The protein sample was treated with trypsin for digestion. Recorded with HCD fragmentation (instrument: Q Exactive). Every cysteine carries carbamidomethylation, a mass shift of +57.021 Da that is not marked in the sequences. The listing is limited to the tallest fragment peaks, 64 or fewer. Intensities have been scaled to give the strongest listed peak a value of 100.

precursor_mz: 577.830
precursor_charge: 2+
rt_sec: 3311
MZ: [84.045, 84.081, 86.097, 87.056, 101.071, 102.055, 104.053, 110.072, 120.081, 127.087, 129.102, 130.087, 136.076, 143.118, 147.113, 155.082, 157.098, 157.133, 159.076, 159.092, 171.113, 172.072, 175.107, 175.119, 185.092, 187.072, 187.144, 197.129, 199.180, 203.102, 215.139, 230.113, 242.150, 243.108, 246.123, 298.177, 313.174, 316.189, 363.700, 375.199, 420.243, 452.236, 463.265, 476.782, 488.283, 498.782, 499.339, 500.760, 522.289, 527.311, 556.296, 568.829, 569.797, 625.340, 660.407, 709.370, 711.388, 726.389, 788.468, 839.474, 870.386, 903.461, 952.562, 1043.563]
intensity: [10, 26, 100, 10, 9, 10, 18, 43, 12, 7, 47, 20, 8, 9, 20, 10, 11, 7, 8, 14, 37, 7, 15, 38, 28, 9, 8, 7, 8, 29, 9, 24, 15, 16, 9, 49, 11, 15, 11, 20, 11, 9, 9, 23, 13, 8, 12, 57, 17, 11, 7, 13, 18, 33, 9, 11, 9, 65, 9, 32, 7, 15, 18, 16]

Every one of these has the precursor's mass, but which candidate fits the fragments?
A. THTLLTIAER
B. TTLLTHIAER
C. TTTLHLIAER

TTLLTHIAER, listed as B.

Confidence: 0.99
Ions assigned: 84.05 imm(E-H2O), 86.10 imm(L/I), 102.06 imm(E), 110.07 imm(H), 175.11 a2+, 175.12 y1+, 185.09 b2-H2O+, 187.14 int TL-CO, 197.13 int TL-H2O, 203.10 b2+, 215.14 int TL, 298.18 b3-H2O+, 313.17 y5++, 316.19 b3+, 363.70 y6++, 375.20 y3+, 420.24 y7++, 476.78 y8++, 488.28 y4+, 527.31 y9++, 568.83 p-H2O++, 625.34 y5+, 709.37 y6-NH3+, 726.39 y6+, 839.47 y7+, 952.56 y8+